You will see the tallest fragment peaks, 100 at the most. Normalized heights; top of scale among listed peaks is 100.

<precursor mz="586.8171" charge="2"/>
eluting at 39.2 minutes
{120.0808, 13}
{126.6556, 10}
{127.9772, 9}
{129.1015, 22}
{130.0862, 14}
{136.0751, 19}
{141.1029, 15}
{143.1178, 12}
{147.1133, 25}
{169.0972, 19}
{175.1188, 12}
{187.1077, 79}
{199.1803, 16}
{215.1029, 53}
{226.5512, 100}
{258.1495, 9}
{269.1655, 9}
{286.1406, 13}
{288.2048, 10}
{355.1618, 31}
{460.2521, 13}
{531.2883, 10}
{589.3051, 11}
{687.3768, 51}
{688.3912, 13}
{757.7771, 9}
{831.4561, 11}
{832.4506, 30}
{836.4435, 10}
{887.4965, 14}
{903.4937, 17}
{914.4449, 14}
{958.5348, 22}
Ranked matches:
* DVASIVGAGQQK: 0.99
Chemical formula: C49H85N15O18
Calculated monoisotopic mass: 1171.6197 Da
Mass error: -0.0 ppm
Bond coverage: 6 of 11
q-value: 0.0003
Protein match: SCD domain-containing protein (FOMPIDRAFT_1116844, S8EG01)
Position in protein: 577-588
Observed mass: 1171.620 Da
What each peak is:
y1-H2O	129.1015
y1-NH3	130.0862
y1	147.1133
a2	187.1077
b2	215.1029
b3	286.1406
b4-H2O	355.1618
y4	460.2521
y5	531.2883
y7	687.3768
y9	887.4965
y10	958.5348

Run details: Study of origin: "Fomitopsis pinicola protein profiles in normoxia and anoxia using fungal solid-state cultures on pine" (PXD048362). The sample analysed here came from Fomitopsis pinicola. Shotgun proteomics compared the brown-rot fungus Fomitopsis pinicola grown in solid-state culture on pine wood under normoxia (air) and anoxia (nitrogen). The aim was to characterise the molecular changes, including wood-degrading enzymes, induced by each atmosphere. Proteins were subjected to digestion with trypsin. These spectra were measured on Orbitrap Exploris 480.